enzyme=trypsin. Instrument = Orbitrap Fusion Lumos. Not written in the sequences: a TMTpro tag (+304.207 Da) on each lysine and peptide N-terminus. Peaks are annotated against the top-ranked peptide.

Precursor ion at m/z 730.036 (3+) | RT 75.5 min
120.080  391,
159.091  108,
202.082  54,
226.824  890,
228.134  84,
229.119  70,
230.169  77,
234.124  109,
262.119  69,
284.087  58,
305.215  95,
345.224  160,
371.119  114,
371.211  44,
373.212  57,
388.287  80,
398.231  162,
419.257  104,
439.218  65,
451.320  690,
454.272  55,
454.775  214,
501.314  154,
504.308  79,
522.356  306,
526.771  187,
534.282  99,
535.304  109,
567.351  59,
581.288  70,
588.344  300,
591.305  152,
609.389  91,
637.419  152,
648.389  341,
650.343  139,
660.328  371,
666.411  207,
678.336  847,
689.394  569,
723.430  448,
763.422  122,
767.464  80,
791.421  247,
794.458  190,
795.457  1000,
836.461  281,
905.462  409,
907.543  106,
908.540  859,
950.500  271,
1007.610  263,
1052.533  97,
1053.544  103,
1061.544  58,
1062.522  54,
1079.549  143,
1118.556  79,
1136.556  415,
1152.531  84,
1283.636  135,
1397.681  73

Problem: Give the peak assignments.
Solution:
ion	m/z
y3	345.224
y5	501.314
y6	588.344
y7	689.394
y8	836.461
y9	950.500
y10	1079.549
y12	1283.636
y13	1397.681
b1	419.257
b2	534.282
b3	591.305
b4	678.336
b5	791.421
b6	905.462
b7	1052.533
y10-H2O	1061.544
y10-NH3	1062.522
y11-H2O	1118.556
b4-H2O	660.328
a4	650.343
a5	763.422
internal IN	228.134
internal NF-CO	234.124
internal NF	262.119
immonium F	120.080
tag ion	305.215
b7 iso1	1053.544

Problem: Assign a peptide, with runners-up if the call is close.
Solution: NDGSINFGENFTSGVGLR [high, 99%]

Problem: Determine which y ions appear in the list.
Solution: y3, y5, y6, y7, y8, y9, y10, y12 and y13.

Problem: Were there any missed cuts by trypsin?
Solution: There are none.